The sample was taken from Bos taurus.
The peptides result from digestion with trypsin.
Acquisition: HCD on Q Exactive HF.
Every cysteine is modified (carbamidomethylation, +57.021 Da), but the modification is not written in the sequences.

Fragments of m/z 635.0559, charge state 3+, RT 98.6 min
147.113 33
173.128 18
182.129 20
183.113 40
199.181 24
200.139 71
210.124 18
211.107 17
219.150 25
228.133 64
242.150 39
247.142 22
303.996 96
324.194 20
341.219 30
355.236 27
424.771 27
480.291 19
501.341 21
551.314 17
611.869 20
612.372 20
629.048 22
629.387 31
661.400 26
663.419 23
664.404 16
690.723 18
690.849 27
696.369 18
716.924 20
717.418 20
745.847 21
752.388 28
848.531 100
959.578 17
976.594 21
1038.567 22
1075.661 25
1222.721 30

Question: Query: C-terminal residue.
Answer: Lysine, K.

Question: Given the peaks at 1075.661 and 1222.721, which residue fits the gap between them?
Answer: Spacing 147.060 -> phenylalanine (F), residue mass 147.068.

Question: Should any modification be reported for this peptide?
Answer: No modifications to list.

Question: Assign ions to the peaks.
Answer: 147.113 y1 +K; 501.341 y4 +IQL; 848.531 y7 +PHI; 424.771 y7 2+; 976.594 y8 +Q; 1075.661 y9 +V; 1222.721 y10 +F; 611.869 y10 2+; 661.400 y11 2+ +V; 228.133 b2 +QV; 341.219 b3 +L; 959.578 y8-NH3; 480.291 y8-NH3 2+; 716.924 y12-NH3 2+; 210.124 b2-H2O; 211.107 b2-NH3; 324.194 b3-NH3; 663.419 b6-H2O; 664.404 b6-NH3; 200.139 a2; 629.048 precursor-H2O 3+; 629.387 precursor-NH3 3+; 219.150 internal-VF-CO; 242.150 internal-LQ; 247.142 internal-VF; 355.236 internal-LLQ; 612.372 y10 2+ 13C

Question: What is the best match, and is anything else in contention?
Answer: QVLLQVFVQPHIIQLK
Posterior probability: 99%

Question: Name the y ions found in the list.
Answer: y1, y4, y7, y8, y9, y10 and y11.